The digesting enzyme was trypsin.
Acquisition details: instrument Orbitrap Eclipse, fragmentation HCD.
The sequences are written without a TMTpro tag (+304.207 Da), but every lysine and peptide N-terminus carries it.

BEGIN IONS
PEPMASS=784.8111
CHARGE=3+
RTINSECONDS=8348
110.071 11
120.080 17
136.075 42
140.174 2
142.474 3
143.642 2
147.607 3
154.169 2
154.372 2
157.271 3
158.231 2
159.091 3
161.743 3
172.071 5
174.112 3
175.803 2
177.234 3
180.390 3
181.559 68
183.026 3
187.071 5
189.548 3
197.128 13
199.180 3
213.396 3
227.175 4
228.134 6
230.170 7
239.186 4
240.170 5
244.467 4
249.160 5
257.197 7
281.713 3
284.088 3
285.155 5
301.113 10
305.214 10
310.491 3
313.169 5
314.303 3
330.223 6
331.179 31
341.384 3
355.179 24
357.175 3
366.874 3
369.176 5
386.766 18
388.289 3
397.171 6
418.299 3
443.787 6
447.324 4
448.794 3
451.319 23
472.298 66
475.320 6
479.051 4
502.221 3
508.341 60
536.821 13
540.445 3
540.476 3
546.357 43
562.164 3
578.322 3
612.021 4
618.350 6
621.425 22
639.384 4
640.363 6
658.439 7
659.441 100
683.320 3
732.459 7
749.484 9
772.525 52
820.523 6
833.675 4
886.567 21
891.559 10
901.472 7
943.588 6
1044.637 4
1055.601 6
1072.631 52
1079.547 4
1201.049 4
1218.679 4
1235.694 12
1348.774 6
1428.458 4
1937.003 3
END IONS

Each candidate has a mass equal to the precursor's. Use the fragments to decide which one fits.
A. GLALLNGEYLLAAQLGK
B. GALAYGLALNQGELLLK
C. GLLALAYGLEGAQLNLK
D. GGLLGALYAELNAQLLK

Final answer: A, GLALLNGEYLLAAQLGK.

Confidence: very strong
Peaks accounted for:
136.075 → immonium Y
172.071 → int(NG)
187.071 → int(GE)
199.180 → int(LL-CO)
227.175 → int(LL)
228.134 → int(LN)
285.155 → int(LNG)
301.113 → int(NGE)
305.214 → whole tag
447.324 → a2
451.319 → y1
475.320 → b2
508.341 → y2
546.357 → b3
621.425 → y3
659.441 → b4
732.459 → y4-NH3
749.484 → y4
772.525 → b5
820.523 → y5
886.567 → b6
891.559 → y6
943.588 → b7
1044.637 → a8
1055.601 → b8-NH3
1072.631 → b8
1235.694 → b9
1348.774 → b10